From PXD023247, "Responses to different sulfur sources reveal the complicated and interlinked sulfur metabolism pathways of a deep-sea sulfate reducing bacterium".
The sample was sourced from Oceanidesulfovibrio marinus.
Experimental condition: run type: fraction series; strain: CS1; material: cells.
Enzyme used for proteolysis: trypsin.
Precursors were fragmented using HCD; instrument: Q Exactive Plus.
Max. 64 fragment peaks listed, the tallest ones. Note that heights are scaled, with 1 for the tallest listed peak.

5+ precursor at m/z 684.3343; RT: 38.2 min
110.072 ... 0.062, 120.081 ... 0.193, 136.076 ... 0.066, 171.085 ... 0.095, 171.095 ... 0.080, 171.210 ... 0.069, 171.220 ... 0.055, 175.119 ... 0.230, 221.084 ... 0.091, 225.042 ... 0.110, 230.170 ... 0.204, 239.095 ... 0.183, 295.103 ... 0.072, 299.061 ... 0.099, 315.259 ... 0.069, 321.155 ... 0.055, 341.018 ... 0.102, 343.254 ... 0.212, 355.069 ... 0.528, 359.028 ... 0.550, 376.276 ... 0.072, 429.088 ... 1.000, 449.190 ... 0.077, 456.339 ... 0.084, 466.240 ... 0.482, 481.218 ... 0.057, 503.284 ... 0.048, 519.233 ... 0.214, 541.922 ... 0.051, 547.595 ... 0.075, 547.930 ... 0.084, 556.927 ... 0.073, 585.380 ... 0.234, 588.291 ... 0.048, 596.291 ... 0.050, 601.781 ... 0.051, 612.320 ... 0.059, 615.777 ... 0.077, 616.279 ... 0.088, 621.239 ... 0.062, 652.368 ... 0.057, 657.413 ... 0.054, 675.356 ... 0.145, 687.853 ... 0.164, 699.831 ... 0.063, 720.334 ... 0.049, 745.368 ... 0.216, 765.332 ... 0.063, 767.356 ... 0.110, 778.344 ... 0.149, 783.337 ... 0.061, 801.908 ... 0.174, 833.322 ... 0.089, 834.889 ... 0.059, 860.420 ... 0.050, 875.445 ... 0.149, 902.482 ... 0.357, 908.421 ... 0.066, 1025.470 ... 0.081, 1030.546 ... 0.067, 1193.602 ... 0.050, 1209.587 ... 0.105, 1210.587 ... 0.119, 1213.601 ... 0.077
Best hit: (+229.16)-LC(+57.02)ENNPNHPNNIFIDAIK(+229.16)PDGDNC(+57.02)R with a sodium ion in place of a proton (+21.982 Da) (unlocalised)
How sure: 90%
Source protein: Adenylate kinase (adk, A0A6P1ZIH6)
Location: 128-152
Taxon: Oceanidesulfovibrio marinus
Ion assignments:
110.072 ... 0.062 <imm H>, 120.081 ... 0.193 <imm F>, 136.076 ... 0.066 <none>, 171.085 ... 0.095 <none>, 171.095 ... 0.080 <none>, 171.210 ... 0.069 <none>, 171.220 ... 0.055 <none>, 175.119 ... 0.230 <y_1+>, 221.084 ... 0.091 <none>, 225.042 ... 0.110 <none>, 230.170 ... 0.204 <cleaved tag>, 239.095 ... 0.183 <none>, 295.103 ... 0.072 <none>, 299.061 ... 0.099 <none>, 315.259 ... 0.069 <a_1+>, 321.155 ... 0.055 <none>, 341.018 ... 0.102 <none>, 343.254 ... 0.212 <b_1+>, 355.069 ... 0.528 <none>, 359.028 ... 0.550 <none>, 376.276 ... 0.072 <none>, 429.088 ... 1.000 <none>, 449.190 ... 0.077 <y_3+>, 456.339 ... 0.084 <none>, 466.240 ... 0.482 <none>, 481.218 ... 0.057 <none>, 503.284 ... 0.048 <b_2+>, 519.233 ... 0.214 <none>, 541.922 ... 0.051 <none>, 547.595 ... 0.075 <none>, 547.930 ... 0.084 <none>, 556.927 ... 0.073 <none>, 585.380 ... 0.234 <none>, 588.291 ... 0.048 <none>, 596.291 ... 0.050 <none>, 601.781 ... 0.051 <none>, 612.320 ... 0.059 <none>, 615.777 ... 0.077 <b_8++>, 616.279 ... 0.088 <b_8++ 13C>, 621.239 ... 0.062 <y_5+>, 652.368 ... 0.057 <none>, 657.413 ... 0.054 <int DAIK(+229.16)>, 675.356 ... 0.145 <none>, 687.853 ... 0.164 <y_10++>, 699.831 ... 0.063 <none>, 720.334 ... 0.049 <none>, 745.368 ... 0.216 <y_11++>, 765.332 ... 0.063 <none>, 767.356 ... 0.110 <none>, 778.344 ... 0.149 <b_11++>, 783.337 ... 0.061 <none>, 801.908 ... 0.174 <y_12++>, 833.322 ... 0.089 <y_7+>, 834.889 ... 0.059 <b_12++>, 860.420 ... 0.050 <none>, 875.445 ... 0.149 <y_13++>, 902.482 ... 0.357 <none>, 908.421 ... 0.066 <b_13++>, 1025.470 ... 0.081 <none>, 1030.546 ... 0.067 <none>, 1193.602 ... 0.050 <none>, 1209.587 ... 0.105 <none>, 1210.587 ... 0.119 <none>, 1213.601 ... 0.077 <none>